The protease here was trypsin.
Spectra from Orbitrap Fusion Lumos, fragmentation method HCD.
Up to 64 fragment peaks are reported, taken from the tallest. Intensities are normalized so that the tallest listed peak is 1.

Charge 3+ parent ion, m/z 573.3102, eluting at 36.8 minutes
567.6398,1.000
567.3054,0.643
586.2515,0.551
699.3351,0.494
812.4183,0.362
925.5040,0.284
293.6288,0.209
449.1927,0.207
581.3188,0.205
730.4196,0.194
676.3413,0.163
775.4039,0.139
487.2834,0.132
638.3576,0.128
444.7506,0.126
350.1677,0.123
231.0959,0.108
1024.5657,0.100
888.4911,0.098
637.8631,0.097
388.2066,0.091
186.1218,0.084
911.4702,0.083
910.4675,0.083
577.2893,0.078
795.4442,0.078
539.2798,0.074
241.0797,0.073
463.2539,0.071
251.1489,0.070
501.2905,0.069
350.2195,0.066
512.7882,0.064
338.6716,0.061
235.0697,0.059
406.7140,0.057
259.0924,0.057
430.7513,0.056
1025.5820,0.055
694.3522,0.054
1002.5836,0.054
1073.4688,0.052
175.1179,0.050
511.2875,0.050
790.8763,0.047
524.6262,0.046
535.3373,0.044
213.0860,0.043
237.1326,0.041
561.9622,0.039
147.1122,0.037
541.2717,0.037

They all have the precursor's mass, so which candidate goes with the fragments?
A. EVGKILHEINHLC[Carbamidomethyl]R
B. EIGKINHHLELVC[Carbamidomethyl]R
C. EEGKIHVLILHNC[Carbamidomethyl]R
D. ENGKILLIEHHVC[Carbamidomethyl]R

Option C. b and y ions matched to peaks: 5 for A, 3 for B, 17 for C and 1 for D.

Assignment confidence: 99%
What each peak is: 175.1179 [y1] | 449.1927 [y3] | 586.2515 [y4] | 293.6288 [y4 2+] | 699.3351 [y5] | 350.1677 [y5 2+] | 812.4183 [y6] | 406.7140 [y6 2+] | 925.5040 [y7] | 463.2539 [y7 2+] | 1024.5657 [y8] | 512.7882 [y8 2+] | 581.3188 [y9 2+] | 637.8631 [y10 2+] | 730.4196 [y12 2+] | 487.2834 [y12 3+] | 259.0924 [b2] | 694.3522 [b6] | 241.0797 [b2-H2O] | 539.2798 [b5-H2O] | 676.3413 [b6-H2O] | 338.6716 [b6-H2O 2+] | 775.4039 [b7-H2O] | 388.2066 [b7-H2O 2+] | 888.4911 [b8-H2O] | 444.7506 [b8-H2O 2+] | 501.2905 [b9-H2O 2+] | 231.0959 [a2] | 567.3054 [precursor-H2O 3+] | 567.6398 [precursor-NH3 3+] | 186.1218 [internal GK] | 237.1326 [internal HV] | 251.1489 [internal IH] | 350.2195 [internal IHV]